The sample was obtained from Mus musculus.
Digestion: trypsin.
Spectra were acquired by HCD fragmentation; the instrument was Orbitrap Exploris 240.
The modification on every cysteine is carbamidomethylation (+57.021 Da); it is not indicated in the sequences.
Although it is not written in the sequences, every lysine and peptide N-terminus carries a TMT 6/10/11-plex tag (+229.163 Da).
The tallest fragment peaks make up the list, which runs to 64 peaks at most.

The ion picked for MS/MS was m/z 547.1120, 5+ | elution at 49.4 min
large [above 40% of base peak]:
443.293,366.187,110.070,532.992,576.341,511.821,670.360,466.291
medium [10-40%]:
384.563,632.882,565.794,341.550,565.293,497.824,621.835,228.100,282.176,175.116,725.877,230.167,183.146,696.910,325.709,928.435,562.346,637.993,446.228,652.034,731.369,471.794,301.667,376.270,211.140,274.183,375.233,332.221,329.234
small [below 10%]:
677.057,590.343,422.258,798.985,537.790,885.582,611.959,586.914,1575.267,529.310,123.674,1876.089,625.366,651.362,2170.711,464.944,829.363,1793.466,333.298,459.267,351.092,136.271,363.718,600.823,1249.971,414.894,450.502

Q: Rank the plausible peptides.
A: {"KVAAGHELQPLAIVDQ[Deamidated]RPSSR": 0.99}

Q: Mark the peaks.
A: imm H (110.07), y1 (175.12), int(PL-CO) (183.15), int(PL) (211.14), cleaved tag (230.17), int(PLA) (282.18), y5^2 (301.67), b6^3 (341.55), y6^2 (366.19), b7^3 (384.56), y11^3 (414.89), b8^3 (422.26), b5^2 (443.29), y4 (446.23), b9^3 (464.94), b6^2 (511.82), y10^2 (565.29), y10^2 13C (565.79), b7^2 (576.34), y11^2 (621.84), b8^2 (632.88), y12^2 (670.36), b9^2 (696.91), y13-NH3^2 (725.88), y6 (731.37), y7-NH3 (829.36), b5 (885.58), y8-NH3 (928.44)

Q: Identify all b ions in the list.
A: b5, b6, b7, b8 and b9.

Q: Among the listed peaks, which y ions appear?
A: y1, y4, y5, y6, y10, y11 and y12.

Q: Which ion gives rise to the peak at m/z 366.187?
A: The signal at m/z 366.187 is annotated y6^2: the last 6 residues (QRPSSR), charge 2+.